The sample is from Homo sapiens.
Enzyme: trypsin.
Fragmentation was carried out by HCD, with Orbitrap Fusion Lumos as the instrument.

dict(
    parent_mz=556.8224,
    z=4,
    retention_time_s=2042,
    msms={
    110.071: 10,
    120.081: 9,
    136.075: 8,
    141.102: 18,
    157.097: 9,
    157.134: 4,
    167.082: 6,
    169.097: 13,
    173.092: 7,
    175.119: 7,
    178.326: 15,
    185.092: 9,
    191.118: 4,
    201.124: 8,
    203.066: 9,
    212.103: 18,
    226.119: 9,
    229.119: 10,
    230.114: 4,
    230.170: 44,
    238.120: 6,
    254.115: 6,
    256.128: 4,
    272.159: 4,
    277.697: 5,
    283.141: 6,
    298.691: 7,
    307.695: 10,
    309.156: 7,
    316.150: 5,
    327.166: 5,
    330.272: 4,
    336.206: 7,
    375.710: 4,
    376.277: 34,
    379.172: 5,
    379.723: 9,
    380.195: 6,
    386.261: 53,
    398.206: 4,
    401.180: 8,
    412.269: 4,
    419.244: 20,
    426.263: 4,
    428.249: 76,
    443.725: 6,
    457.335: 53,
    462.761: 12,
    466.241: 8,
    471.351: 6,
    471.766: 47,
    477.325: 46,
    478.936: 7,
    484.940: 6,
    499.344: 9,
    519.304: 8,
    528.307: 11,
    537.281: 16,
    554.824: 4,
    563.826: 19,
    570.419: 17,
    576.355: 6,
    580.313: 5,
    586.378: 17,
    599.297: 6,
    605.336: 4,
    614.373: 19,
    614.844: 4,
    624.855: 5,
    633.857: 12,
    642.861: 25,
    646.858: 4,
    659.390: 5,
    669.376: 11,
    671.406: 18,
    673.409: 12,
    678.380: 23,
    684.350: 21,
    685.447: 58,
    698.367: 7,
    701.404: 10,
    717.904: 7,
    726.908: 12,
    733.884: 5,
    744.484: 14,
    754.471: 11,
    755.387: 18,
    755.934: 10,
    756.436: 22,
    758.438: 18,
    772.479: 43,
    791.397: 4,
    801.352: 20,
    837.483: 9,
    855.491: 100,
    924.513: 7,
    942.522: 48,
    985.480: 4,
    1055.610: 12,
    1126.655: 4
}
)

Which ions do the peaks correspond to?
imm H (110.071); internal PA-CO (141.102); internal SP-CO (157.097); internal SP-H2O (167.082); internal PA (169.097); internal TA (173.092); internal SP (185.092); internal LS (201.124); internal DS (203.066); internal AGT-H2O (212.103); internal PAG (226.119); internal LD (229.119); internal AGT (230.114); cleaved tag (230.170); internal SPA-H2O (238.120); internal SPA (256.128); y3-H2O 2+ (298.691); y3 2+ (307.695); internal LDS (316.150); internal PAGT (327.166); y4 2+ (336.206); y1 (376.277); internal PSGH (379.172); y5 2+ (379.723); internal PAGTA (398.206); y6-H2O 2+ (419.244); b6-H2O 2+ (426.263); y6 2+ (428.249); b2 (457.335); y7-H2O 2+ (462.761); internal K[TMT6plex]L (471.351); y7 2+ (471.766); y2 (477.325); y13 3+ (484.940); y8-H2O 2+ (519.304); y8 2+ (528.307); y9-H2O 2+ (554.824); y9 2+ (563.826); b3 (570.419); internal K[TMT6plex]LD (586.378); y11-H2O 2+ (633.857); y11 2+ (642.861); y12-H2O 2+ (669.376); y4 (671.406); internal K[TMT6plex]LDS (673.409); y12 2+ (678.380); b4 (685.447); y13-H2O 2+ (717.904); y13 2+ (726.908); a5 (744.484); b5-H2O (754.471); y5 (758.438); b5 (772.479); y6-H2O (837.483); y6 (855.491); y7-H2O (924.513); y7 (942.522); y8 (1055.610); y9 (1126.655)

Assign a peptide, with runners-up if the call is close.
VK[TMT6plex]LDSPAGTALSPSGHTK[TMT6plex], near certain